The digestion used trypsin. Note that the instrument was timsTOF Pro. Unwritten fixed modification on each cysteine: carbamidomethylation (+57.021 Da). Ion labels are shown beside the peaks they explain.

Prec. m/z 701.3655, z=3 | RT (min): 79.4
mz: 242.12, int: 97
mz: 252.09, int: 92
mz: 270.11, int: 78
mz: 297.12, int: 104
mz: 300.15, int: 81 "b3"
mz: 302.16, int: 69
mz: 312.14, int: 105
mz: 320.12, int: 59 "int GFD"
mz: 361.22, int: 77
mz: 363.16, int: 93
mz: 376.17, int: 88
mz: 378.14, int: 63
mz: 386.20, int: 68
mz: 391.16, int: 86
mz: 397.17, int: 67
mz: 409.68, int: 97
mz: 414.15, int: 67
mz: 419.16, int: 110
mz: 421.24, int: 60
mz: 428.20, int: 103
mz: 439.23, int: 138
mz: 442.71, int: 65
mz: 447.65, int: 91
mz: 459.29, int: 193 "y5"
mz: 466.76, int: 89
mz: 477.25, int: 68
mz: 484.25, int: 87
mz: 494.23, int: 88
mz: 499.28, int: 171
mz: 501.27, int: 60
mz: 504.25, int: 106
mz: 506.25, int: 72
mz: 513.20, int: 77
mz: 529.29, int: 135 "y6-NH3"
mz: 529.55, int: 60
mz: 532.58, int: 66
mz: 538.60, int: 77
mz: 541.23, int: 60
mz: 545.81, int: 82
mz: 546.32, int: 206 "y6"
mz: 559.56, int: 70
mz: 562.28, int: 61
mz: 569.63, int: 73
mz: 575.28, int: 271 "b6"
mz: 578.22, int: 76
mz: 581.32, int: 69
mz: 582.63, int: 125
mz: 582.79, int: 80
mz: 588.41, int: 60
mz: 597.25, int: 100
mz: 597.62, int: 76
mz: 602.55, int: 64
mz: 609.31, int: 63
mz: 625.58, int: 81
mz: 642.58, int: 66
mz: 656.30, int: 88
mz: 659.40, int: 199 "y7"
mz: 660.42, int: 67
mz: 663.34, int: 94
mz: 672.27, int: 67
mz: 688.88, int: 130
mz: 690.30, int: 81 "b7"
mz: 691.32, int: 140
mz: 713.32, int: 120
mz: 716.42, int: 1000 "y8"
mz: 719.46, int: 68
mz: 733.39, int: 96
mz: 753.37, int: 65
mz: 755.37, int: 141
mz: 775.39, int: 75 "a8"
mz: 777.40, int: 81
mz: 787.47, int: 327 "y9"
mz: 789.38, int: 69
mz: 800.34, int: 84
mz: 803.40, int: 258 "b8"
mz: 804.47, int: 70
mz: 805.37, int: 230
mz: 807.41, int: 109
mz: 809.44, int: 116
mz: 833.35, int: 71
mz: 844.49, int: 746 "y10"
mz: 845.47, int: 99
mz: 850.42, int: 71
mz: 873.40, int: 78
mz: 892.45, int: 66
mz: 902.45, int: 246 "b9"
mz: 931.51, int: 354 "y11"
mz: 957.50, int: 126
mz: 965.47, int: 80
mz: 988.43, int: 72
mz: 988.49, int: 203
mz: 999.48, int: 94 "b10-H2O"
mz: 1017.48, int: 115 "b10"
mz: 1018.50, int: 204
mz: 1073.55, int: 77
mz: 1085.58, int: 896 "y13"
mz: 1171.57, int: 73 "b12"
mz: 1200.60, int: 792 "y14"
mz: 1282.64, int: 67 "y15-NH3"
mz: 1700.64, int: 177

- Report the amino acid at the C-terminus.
  That is lysine (K).

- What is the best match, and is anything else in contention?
  LADAGFDLVDPGSGAGLSGAIAK
Chance of being right: 99%

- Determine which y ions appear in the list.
  y5, y6, y7, y8, y9, y10, y11, y13 and y14.